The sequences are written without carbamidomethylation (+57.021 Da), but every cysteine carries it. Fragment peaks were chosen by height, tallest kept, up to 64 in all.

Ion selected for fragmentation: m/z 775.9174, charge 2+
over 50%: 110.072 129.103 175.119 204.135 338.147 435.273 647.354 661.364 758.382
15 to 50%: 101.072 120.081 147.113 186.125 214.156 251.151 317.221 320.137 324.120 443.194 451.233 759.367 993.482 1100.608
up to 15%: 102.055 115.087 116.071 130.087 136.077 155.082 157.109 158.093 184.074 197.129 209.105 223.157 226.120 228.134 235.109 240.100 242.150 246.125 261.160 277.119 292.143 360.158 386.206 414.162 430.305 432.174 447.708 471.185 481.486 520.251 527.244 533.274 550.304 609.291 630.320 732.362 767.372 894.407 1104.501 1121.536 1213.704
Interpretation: EAHLSANNGVQLIGK, probability 99%
Molecular formula: C66H111N21O22
Monoisotopic mass: 1549.8213 Da
Precursor error: -0.6 ppm
Intensity explained: 49%
Bonds covered: 9 of 14
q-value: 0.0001
Source protein: Replication protein A-3 (rpa-3, A3RNI2)
Protein's organism: Neurospora crassa
Residues whose order the peaks leave open: E1-H3, S5-A6, N7-G9
Peaks accounted for: 101.072 [imm Q]; 102.055 [a1]; 110.072 [imm H]; 129.103 [y1-H2O]; 130.087 [y1-NH3]; 147.113 [y1]; 186.125 [y2-H2O]; 204.135 [y2]; 317.221 [y3]; 320.137 [b3-H2O]; 338.147 [b3]; 386.206 [internal-LSAN]; 430.305 [y4]; 447.708 [b9++]; 451.233 [b4]; 520.251 [b5-H2O]; 609.291 [b6]; 894.407 [b9]; 993.482 [b10]; 1100.608 [y11]; 1104.501 [b11-NH3]; 1121.536 [b11]; 1213.704 [y12]

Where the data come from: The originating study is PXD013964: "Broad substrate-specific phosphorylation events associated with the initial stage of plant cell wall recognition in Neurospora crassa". Origin (species): Neurospora crassa. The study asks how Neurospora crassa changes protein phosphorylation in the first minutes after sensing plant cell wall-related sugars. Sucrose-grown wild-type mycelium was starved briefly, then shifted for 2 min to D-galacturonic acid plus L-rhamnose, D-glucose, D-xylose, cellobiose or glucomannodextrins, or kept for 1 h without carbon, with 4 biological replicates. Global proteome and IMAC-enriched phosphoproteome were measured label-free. Recorded for this sample: strain: FGSC 2489; genotype: wild type; medium: Vogel's salts, pre-grown on 2% sucrose; treatment: D-xylose; dose: 2 mM; time: 2 minute. For digestion, trypsin was used. Spectra were acquired on Q Exactive.